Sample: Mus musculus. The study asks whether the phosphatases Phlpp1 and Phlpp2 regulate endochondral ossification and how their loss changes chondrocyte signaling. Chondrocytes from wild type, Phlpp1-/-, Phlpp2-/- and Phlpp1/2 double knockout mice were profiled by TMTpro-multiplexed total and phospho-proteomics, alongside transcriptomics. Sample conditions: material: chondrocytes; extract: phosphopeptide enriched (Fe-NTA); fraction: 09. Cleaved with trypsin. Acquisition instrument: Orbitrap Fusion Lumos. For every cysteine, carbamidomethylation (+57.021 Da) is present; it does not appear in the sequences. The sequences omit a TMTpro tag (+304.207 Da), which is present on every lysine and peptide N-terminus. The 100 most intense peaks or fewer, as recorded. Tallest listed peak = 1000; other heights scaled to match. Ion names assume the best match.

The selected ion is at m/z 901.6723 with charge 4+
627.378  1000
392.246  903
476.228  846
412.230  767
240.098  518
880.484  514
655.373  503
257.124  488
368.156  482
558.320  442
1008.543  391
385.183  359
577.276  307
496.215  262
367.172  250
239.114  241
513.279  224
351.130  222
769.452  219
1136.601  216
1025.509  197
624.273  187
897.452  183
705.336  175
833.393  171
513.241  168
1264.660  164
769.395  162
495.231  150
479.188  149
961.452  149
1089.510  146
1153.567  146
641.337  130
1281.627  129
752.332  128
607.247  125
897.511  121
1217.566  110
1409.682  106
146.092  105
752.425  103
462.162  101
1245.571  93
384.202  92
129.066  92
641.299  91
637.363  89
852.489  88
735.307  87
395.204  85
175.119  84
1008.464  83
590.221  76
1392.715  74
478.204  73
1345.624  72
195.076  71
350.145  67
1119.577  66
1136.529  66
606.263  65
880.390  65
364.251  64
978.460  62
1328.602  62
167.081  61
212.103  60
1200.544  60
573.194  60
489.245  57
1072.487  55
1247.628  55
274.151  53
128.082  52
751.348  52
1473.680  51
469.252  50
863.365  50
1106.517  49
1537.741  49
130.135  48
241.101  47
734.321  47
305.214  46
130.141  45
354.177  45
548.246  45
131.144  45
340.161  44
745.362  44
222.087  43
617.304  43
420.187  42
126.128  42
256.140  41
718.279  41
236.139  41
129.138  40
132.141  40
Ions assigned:
| m/z | ion |
|---|---|
| 175.12 | y1 |
| 476.23 | y4 |
| 577.28 | y5 |
| 705.34 | y6 |
| 833.39 | y7 |
| 961.45 | y8 |
| 1089.51 | y9 |
| 1217.57 | y10 |
| 1345.62 | y11 |
| 1473.68 | y12 |
| 392.25 | b1 |
| 978.46 | b6 |
| 1106.52 | b7 |
| 412.23 | y4-CH4SO |
| 513.28 | y5-CH4SO |
| 641.34 | y6-CH4SO |
| 769.40 | y7-CH4SO |
| 897.45 | y8-CH4SO |
| 1025.51 | y9-CH4SO |
| 1072.49 | y9-NH3 |
| 1153.57 | y10-CH4SO |
| 1200.54 | y10-NH3 |
| 1281.63 | y11-CH4SO |
| 1328.60 | y11-NH3 |
| 1409.68 | y12-CH4SO |
| 1537.74 | y13-CH4SO |
| 558.32 | b3-H3PO4 |
| 655.37 | b4-H3PO4 |
| 752.43 | b5-H3PO4 |
| 880.48 | b6-H3PO4 |
| 1008.54 | b7-H3PO4 |
| 1136.60 | b8-H3PO4 |
| 1264.66 | b9-H3PO4 |
| 1392.72 | b10-H3PO4 |
| 364.25 | a1 |
| 354.18 | internal-PQQ |
| 385.18 | internal-QQQ |
| 513.24 | internal-QQQQ |
| 305.21 | tag ion |
| 126.13 | tag reporter |
| 129.14 | tag reporter |
| 130.14 | tag reporter |
| 130.14 | tag reporter |
| 131.14 | tag reporter |
| 132.14 | tag reporter |
Proposed peptides:
- SPS(ph)PPQQQQQQQQQQQQQQQQQTPGM(ox)R	high
Modified residues: phosphorylation on S3 and oxidation on M26; Molecular formula: C136[13C]7H233N48[15N]2O55PS; Calculated mass: 3602.6606 Da; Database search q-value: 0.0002; Protein match: Rho GTPase-activating protein 17 (Arhgap17, Q3UIA2); Position in protein: 669-695; Organism: Mus musculus; Residues whose order the peaks leave open: P2-Q6, P24-M26